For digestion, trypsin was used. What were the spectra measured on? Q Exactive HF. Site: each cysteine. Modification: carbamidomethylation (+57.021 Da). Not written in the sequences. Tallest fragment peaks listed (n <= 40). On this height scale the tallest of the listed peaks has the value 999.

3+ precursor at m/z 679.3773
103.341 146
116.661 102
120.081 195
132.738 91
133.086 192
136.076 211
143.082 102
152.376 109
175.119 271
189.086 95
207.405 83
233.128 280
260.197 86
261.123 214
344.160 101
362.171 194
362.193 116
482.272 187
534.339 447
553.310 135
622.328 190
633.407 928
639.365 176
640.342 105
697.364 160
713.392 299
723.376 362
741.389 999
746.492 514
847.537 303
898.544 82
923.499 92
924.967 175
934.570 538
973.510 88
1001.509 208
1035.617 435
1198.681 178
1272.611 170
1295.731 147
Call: RLPDASTPYTSTIVFLVR (0.99)
Modifications: none
Elemental formula: C93H150N24O27
Precursor error: -0.1 ppm
Share of listed intensity explained: 85%
Backbone bonds with an ion: 12 of 17
Measured neutral mass: 2035.110 Da
Termini: one end was not made by the enzyme
Order taken from the database: R1-D4, F15-V17
Peak assignments:
120.081 → imm(F)
136.076 → imm(Y)
175.119 → y1
189.086 → int ST
233.128 → b4-NH3++
261.123 → int PY
344.160 → int TPY-H2O
362.171 → int TPY
362.193 → b7-H2O++
482.272 → b4
534.339 → y4
553.310 → b5
622.328 → b6-H2O
633.407 → y5
639.365 → y11-H2O++
640.342 → b6
713.392 → a7
723.376 → b7-H2O
741.389 → b7
746.492 → y6
847.537 → y7
934.570 → y8
973.510 → a9
1001.509 → b9
1035.617 → y9
1198.681 → y10
1272.611 → b12-H2O
1295.731 → y11